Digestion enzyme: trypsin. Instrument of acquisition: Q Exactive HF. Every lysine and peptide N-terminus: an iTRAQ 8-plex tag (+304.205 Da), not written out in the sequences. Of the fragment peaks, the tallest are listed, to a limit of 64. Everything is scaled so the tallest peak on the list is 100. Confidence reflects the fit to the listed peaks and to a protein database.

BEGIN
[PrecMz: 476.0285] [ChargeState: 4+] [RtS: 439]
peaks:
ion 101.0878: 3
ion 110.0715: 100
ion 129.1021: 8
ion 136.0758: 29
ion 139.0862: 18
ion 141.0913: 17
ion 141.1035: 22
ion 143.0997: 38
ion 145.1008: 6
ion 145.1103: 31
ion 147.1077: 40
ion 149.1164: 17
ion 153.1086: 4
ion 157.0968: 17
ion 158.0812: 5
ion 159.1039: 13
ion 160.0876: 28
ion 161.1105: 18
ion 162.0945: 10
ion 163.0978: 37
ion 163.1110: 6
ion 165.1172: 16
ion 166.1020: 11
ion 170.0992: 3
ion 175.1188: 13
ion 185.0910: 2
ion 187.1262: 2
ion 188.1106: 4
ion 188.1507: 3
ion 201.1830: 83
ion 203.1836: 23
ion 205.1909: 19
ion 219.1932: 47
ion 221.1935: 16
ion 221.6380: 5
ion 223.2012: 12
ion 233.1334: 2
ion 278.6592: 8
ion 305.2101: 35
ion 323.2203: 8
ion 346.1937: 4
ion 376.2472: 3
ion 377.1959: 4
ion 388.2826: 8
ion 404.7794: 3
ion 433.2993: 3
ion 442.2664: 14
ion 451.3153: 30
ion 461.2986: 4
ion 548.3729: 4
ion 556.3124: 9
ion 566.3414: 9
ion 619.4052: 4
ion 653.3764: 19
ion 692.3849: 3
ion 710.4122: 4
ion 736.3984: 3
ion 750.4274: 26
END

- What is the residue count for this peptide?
  9 residues long.

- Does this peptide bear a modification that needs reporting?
  No, there is none to report.

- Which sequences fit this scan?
  * HGGYKPSDK, probability 99%

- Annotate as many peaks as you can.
  451.3153 is y1, 566.3414 is y2, 653.3764 is y3, 750.4274 is y4, 442.2664 is b1, 221.6380 is b1++, 556.3124 is b3, 278.6592 is b3++, 710.4122 is int. GGYK, 110.0715 is Imm-H, 136.0758 is Imm-Y, 305.2101 is tag ion

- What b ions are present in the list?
  b1 and b3.

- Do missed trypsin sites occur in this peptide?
  None present.